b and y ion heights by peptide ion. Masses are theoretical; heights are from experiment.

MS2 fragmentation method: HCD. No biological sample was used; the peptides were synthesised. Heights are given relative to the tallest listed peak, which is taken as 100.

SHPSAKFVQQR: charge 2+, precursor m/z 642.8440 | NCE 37
m/z 175.119 intensidad 16 = y1
m/z 225.098 intensidad 78 = b2
m/z 303.178 intensidad 1 = y2
m/z 322.151 intensidad 1 = b3
m/z 403.238 intensidad 2 = y6 2+
m/z 431.236 intensidad 5 = y3
m/z 438.756 intensidad 3 = y7 2+
m/z 482.272 intensidad 7 = y8 2+
m/z 530.305 intensidad 9 = y4
m/z 530.799 intensidad 22 = y9 2+
m/z 599.328 intensidad 1 = y10 2+
m/z 677.373 intensidad 21 = y5
m/z 805.468 intensidad 11 = y6
m/z 876.505 intensidad 11 = y7
m/z 963.537 intensidad 16 = y8
m/z 1060.590 intensidad 100 = y9

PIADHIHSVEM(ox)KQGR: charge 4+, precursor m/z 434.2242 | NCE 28
m/z 175.119 intensidad 7 = y1
m/z 211.144 intensidad 20 = b2
m/z 232.140 intensidad 14 = y2
m/z 244.651 intensidad 3 = y4 2+
m/z 267.637 intensidad 8 = b5 2+
m/z 318.168 intensidad 23 = y5 2+
m/z 324.175 intensidad 6 = b9 3+
m/z 324.179 intensidad 6 = b6 2+
m/z 360.199 intensidad 37 = y3
m/z 363.182 intensidad 19 = y9 3+
m/z 392.709 intensidad 4 = b7 2+
m/z 397.208 intensidad 13 = b4
m/z 400.877 intensidad 5 = y10 3+
m/z 436.225 intensidad 10 = b8 2+
m/z 446.563 intensidad 30 = y11 3+
m/z 475.740 intensidad 19 = y8 2+
m/z 484.905 intensidad 9 = y12 3+
m/z 485.759 intensidad 4 = b9 2+
m/z 488.294 intensidad 9 = y4
m/z 508.584 intensidad 100 = y13 3+
m/z 534.267 intensidad 29 = b5
m/z 544.269 intensidad 42 = y9 2+
m/z 546.279 intensidad 73 = y14 3+
m/z 550.280 intensidad 25 = b10 2+
m/z 600.811 intensidad 11 = y10 2+
m/z 647.351 intensidad 8 = b6
m/z 669.341 intensidad 4 = y11 2+
m/z 726.854 intensidad 6 = y12 2+
m/z 762.373 intensidad 7 = y13 2+
m/z 764.372 intensidad 4 = y6

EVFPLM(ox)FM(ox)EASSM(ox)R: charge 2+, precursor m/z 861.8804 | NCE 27
m/z 175.119 intensidad 1 = y1
m/z 229.118 intensidad 15 = b2
m/z 322.154 intensidad 1 = y2
m/z 376.187 intensidad 3 = b3
m/z 409.186 intensidad 3 = y3
m/z 473.239 intensidad 1 = b4
m/z 495.705 intensidad 1 = y8 2+
m/z 496.218 intensidad 5 = y4
m/z 567.255 intensidad 4 = y5
m/z 569.222 intensidad 4 = y9 2+
m/z 586.324 intensidad 1 = b5
m/z 625.764 intensidad 2 = y10 2+
m/z 674.291 intensidad 100 = y11 2+
m/z 696.298 intensidad 4 = y6
m/z 733.359 intensidad 1 = b6
m/z 747.825 intensidad 47 = y12 2+
m/z 843.333 intensidad 5 = y7
m/z 880.427 intensidad 1 = b7
m/z 990.402 intensidad 10 = y8
m/z 1027.463 intensidad 1 = b8
m/z 1137.437 intensidad 7 = y9
m/z 1156.505 intensidad 1 = b9
m/z 1227.542 intensidad 1 = b10
m/z 1250.521 intensidad 2 = y10
m/z 1347.574 intensidad 16 = y11
m/z 1494.643 intensidad 2 = y12

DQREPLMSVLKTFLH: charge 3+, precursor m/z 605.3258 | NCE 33
m/z 156.077 intensidad 100 = y1
m/z 244.093 intensidad 2 = b2
m/z 265.122 intensidad 4 = b4 2+
m/z 269.161 intensidad 12 = y2
m/z 313.648 intensidad 11 = b5 2+
m/z 323.190 intensidad 5 = y5 2+
m/z 370.190 intensidad 5 = b6 2+
m/z 379.732 intensidad 8 = y6 2+
m/z 416.229 intensidad 5 = y3
m/z 429.266 intensidad 3 = y7 2+
m/z 435.711 intensidad 5 = b7 2+
m/z 472.782 intensidad 10 = y8 2+
m/z 479.227 intensidad 10 = b8 2+
m/z 517.277 intensidad 16 = y4
m/z 529.237 intensidad 10 = b4
m/z 538.302 intensidad 2 = y9 2+
m/z 626.289 intensidad 3 = b5
m/z 643.370 intensidad 2 = y11 2+
m/z 645.372 intensidad 20 = y5
m/z 699.874 intensidad 3 = b12 2+
m/z 739.373 intensidad 24 = b6
m/z 758.456 intensidad 21 = y6
m/z 773.408 intensidad 3 = b13 2+
m/z 829.950 intensidad 4 = b14 2+
m/z 857.524 intensidad 5 = y7
m/z 870.414 intensidad 11 = b7
m/z 944.556 intensidad 10 = y8
m/z 957.446 intensidad 12 = b8
m/z 1056.514 intensidad 10 = b9
m/z 1169.598 intensidad 7 = b10

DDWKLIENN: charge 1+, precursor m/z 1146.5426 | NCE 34
m/z 133.061 intensidad 6 = y1
m/z 231.061 intensidad 9 = b2
m/z 247.104 intensidad 12 = y2
m/z 376.146 intensidad 7 = y3
m/z 417.140 intensidad 79 = b3
m/z 489.230 intensidad 2 = y4
m/z 545.235 intensidad 31 = b4
m/z 602.314 intensidad 4 = y5
m/z 658.320 intensidad 100 = b5
m/z 730.409 intensidad 7 = y6
m/z 771.404 intensidad 17 = b6
m/z 900.446 intensidad 9 = b7
m/z 916.489 intensidad 3 = y7
m/z 1014.489 intensidad 1 = b8

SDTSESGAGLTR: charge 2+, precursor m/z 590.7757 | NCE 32
m/z 175.119 intensidad 9 = y1
m/z 203.066 intensidad 41 = b2
m/z 276.167 intensidad 11 = y2
m/z 287.669 intensidad 1 = y6 2+
m/z 304.114 intensidad 20 = b3
m/z 331.185 intensidad 1 = y7 2+
m/z 389.251 intensidad 4 = y3
m/z 391.146 intensidad 3 = b4
m/z 395.706 intensidad 1 = y8 2+
m/z 439.222 intensidad 1 = y9 2+
m/z 446.272 intensidad 26 = y4
m/z 489.746 intensidad 2 = y10 2+
m/z 517.309 intensidad 13 = y5
m/z 520.189 intensidad 2 = b5
m/z 574.331 intensidad 50 = y6
m/z 607.221 intensidad 1 = b6
m/z 661.363 intensidad 100 = y7
m/z 664.242 intensidad 1 = b7
m/z 735.279 intensidad 1 = b8
m/z 790.405 intensidad 46 = y8
m/z 792.301 intensidad 1 = b9
m/z 877.437 intensidad 46 = y9
m/z 978.485 intensidad 16 = y10
m/z 1093.512 intensidad 1 = y11

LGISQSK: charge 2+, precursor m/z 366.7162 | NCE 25
m/z 147.113 intensidad 3 = y1
m/z 171.113 intensidad 14 = b2
m/z 234.145 intensidad 13 = y2
m/z 281.663 intensidad 5 = y5 2+
m/z 310.174 intensidad 1 = y6 2+
m/z 362.203 intensidad 3 = y3
m/z 449.235 intensidad 34 = y4
m/z 562.320 intensidad 27 = y5
m/z 619.341 intensidad 100 = y6